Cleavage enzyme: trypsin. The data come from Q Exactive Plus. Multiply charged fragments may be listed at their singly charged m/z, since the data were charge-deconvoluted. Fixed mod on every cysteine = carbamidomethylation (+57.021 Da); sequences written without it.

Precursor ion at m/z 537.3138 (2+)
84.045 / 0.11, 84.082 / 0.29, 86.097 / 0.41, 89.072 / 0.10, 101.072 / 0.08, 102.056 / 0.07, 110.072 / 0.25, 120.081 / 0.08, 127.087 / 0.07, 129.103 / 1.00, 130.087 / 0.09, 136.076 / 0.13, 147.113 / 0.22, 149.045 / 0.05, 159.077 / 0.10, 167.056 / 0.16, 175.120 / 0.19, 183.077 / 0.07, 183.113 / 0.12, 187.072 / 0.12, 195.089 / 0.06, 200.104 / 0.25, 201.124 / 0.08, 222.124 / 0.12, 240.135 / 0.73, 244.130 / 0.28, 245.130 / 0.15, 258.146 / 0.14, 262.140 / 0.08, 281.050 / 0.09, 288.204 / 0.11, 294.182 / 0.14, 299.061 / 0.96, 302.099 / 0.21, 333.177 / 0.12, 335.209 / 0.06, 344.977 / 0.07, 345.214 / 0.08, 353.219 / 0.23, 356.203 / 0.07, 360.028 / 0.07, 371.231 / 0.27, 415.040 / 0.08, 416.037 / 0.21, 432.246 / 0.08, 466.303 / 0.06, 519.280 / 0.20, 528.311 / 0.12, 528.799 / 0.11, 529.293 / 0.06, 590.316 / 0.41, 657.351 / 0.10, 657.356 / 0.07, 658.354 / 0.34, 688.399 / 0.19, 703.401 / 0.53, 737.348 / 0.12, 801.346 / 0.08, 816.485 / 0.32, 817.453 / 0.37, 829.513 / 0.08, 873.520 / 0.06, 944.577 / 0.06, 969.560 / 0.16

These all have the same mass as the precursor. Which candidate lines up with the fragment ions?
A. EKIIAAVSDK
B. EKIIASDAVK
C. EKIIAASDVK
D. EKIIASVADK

Choice D (EKIIASVADK).

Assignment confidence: very strong
Interpreted peaks: 147.11 -> y1, 262.14 -> y2, 333.18 -> y3, 432.25 -> y4, 519.28 -> y5, 590.32 -> y6, 703.40 -> y7, 816.49 -> y8, 944.58 -> y9, 258.15 -> b2, 371.23 -> b3, 129.10 -> y1-H2O, 130.09 -> y1-NH3, 244.13 -> y2-H2O, 240.14 -> b2-H2O, 353.22 -> b3-H2O, 466.30 -> b4-H2O, 102.06 -> a1, 528.31 -> prec-H2O^2, 528.80 -> prec-NH3^2, 84.05 -> immonium E-H2O, 84.08 -> immonium K-NH3, 86.10 -> immonium L/I